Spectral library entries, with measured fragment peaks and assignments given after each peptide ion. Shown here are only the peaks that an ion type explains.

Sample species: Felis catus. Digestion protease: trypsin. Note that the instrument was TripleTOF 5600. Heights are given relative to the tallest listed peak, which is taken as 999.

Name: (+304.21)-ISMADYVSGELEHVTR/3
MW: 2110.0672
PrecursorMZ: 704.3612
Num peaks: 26
110.072 55 imm. H
136.076 502 imm. Y
175.120 76 y1
187.073 55 AD internal
209.142 55 HV-CO internal
237.137 100 HV internal
274.105 72 SGE internal
276.168 48 y2
318.112 61 MAD internal
375.240 89 y3
380.196 55 LEH internal
418.294 379 b1
487.318 144 b2-H2O
495.272 76 y4-NH3
505.327 128 b2
512.300 210 y4
636.366 134 b3
641.342 102 y5
707.408 80 b4
822.441 999 b5
923.463 46 y8-NH3
940.466 93 y8
985.486 268 b6
1010.500 83 y9-NH3
1027.513 256 y9
1126.597 69 y10
Confidence in the match: 0.99

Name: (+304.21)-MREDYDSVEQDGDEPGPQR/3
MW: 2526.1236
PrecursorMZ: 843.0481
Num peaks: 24
380.192 87 PGPQ internal
383.207 116 y3-NH3
436.250 95 b1
537.285 275 y5-NH3
554.309 999 y5
592.270 78 b7-H2O 2+
650.814 116 b8 2+
683.354 445 y6
715.322 138 b9 2+
798.383 90 y7
819.393 140 b4-NH3
836.415 221 b4
855.401 381 y8
970.413 243 y9
1114.509 307 b6
1183.526 95 b7-H2O
1201.564 204 b7
1209.500 117 y11-H2O
1272.620 148 a8
1300.638 95 b8
1413.611 210 y13
1429.654 222 b9
1672.737 169 b11
1827.755 80 b13-NH3
Confidence in the match: 0.99

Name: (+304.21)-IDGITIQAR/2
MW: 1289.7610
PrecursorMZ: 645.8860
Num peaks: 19
158.094 113 y1-NH3
175.118 337 y1
246.156 73 y2
286.141 68 DGI internal
305.211 143 intact tag
357.190 81 y3-NH3
374.219 77 y3
390.302 112 a1
418.290 391 b1
487.302 82 y4
533.318 378 b2
588.344 288 y5
590.340 105 b3
701.423 54 y6
703.428 94 b4
758.451 999 y7
786.466 71 b5-H2O
804.487 57 b5
873.481 705 y8
Confidence in the match: 0.99

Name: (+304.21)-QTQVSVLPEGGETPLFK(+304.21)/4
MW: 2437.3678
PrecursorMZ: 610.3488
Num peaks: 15
284.123 230 PEG internal
305.211 405 intact tag
341.142 133 PEGG internal
433.272 999 b1
451.321 620 y1
516.300 198 b2-H2O
534.314 377 b2
598.383 729 y2
644.374 156 b3-H2O
662.368 619 b3
761.449 163 b4
808.529 252 y4
830.461 338 b5-H2O
848.464 363 b5
929.545 252 b6-H2O
Confidence in the match: 0.99

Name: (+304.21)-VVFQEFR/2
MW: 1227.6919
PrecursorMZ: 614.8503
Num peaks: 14
158.092 108 y1-NH3
175.121 108 y1
305.160 93 y2-NH3
322.185 311 y2
376.288 130 a1
404.279 465 b1
503.351 214 b2
579.296 66 y4
650.406 74 b3
726.368 223 y5
778.487 72 b4
825.421 231 y6
907.512 86 b5
1228.696 999 parent
Confidence in the match: 0.99